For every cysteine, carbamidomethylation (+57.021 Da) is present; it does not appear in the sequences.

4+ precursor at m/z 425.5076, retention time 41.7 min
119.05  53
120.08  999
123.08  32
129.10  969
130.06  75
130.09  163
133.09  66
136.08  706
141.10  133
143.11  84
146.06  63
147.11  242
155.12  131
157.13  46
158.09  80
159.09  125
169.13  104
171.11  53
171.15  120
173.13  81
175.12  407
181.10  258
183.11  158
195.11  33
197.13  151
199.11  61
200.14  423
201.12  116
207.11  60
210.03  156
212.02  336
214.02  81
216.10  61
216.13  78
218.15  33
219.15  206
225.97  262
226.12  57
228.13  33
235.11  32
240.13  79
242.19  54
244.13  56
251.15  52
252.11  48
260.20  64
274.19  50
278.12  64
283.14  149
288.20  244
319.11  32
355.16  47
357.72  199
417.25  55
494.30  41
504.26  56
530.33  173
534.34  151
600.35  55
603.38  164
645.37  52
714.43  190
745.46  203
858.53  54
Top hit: VVKDLQSAISKLEIR
Estimated probability: 0.90
PTMs: none | Calculated monoisotopic mass: 1698.0040 Da | Share of listed intensity explained: 15% | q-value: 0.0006 | Residues the ladder does not order: V1-A8, S10-K11
Identified fragments:
119.05  53 [?]
120.08  999 [?]
123.08  32 [?]
129.10  969 [?]
130.06  75 [?]
130.09  163 [?]
133.09  66 [?]
136.08  706 [?]
141.10  133 [?]
143.11  84 [?]
146.06  63 [?]
147.11  242 [?]
155.12  131 [b3-H2O++]
157.13  46 [?]
158.09  80 [y1-NH3]
159.09  125 [?]
169.13  104 [?]
171.11  53 [?]
171.15  120 [a2]
173.13  81 [?]
175.12  407 [y1]
181.10  258 [?]
183.11  158 [?]
195.11  33 [?]
197.13  151 [?]
199.11  61 [?]
200.14  423 [?]
201.12  116 [?]
207.11  60 [?]
210.03  156 [?]
212.02  336 [?]
214.02  81 [?]
216.10  61 [?]
216.13  78 [?]
218.15  33 [?]
219.15  206 [?]
225.97  262 [?]
226.12  57 [?]
228.13  33 [?]
235.11  32 [?]
240.13  79 [?]
242.19  54 [?]
244.13  56 [?]
251.15  52 [?]
252.11  48 [?]
260.20  64 [?]
274.19  50 [?]
278.12  64 [?]
283.14  149 [?]
288.20  244 [y2]
319.11  32 [?]
355.16  47 [?]
357.72  199 [?]
417.25  55 [y3]
494.30  41 [?]
504.26  56 [?]
530.33  173 [y4]
534.34  151 [?]
600.35  55 [?]
603.38  164 [?]
645.37  52 [?]
714.43  190 [?]
745.46  203 [y6]
858.53  54 [y7]

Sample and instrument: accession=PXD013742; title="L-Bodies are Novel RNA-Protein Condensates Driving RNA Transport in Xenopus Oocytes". Sampled organism(s): Xenopus laevis. Formaldehyde cross-linked oocyte lysate, Sephacryl S400 size-exclusion, immunoprecipitation of void fractions, tryptic digestion, C18 Sep-Pak desalting; 90 min reversed-phase C18 gradient on Agilent 1200 HPLC with Q Exactive Plus. The peptides result from digestion with trypsin.